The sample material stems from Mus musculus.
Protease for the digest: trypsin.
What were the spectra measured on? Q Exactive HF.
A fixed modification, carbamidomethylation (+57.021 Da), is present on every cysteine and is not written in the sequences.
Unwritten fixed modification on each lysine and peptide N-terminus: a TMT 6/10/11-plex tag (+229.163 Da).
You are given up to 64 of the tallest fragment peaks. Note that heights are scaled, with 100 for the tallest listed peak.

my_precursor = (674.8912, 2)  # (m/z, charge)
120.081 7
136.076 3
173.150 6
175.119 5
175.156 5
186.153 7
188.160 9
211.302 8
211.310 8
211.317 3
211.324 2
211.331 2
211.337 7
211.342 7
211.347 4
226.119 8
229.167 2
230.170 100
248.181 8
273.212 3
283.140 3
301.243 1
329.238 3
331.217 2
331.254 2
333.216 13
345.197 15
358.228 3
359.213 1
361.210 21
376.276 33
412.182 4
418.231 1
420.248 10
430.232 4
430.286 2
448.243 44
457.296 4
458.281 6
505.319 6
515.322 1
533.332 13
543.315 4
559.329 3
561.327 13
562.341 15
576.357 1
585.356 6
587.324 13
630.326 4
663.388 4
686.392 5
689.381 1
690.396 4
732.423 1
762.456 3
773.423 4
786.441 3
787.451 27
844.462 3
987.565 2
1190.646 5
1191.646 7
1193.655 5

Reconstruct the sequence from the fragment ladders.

Precursor m/z = 674.8912, charge = 2+, neutral mass = 1347.768 Da.

y series | from C-terminus | start H2O + H+ (19.018):
y1 376.276: +357.258 = K(+229.16)
y2 505.319: +129.043 = E
y3 576.357: +71.038 = A
y4 663.388: +87.031 = S
y5 762.456: +99.068 = V
Difference between MH+ and the last y ion: 586.32 = an unresolved gap

Start at 1.007 (a proton) and follow the b series from the N-terminus:
b1 345.197: +344.190 = D with the terminal +229.16
b2 458.281: +113.084 = L/I
b3 587.324: +129.043 = E
b4 686.392: +99.068 = V
b5 773.423: +87.031 = S
b6 844.462: +71.039 = A
From the final b ion to the full peptide (MH+, water subtracted): 486.30 = perhaps E + K(+229.16) (order unknown)

With a calculated mass of 1347.765 Da, DLEVSAEK is the matched peptide. The masses do not tell L from I, so that choice is not read from the ladders.

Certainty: 0.99
Assigned peaks: cleaved tag = 230.170; b1+ = 345.197; y1+ = 376.276; a2+ = 430.286; b2+ = 458.281; y2+ = 505.319; a3+ = 559.329; y3+ = 576.357; b3+ = 587.324; y4+ = 663.388; b4+ = 686.392; y5+ = 762.456; b5+ = 773.423; b6+ = 844.462; y7-NH3+ = 987.565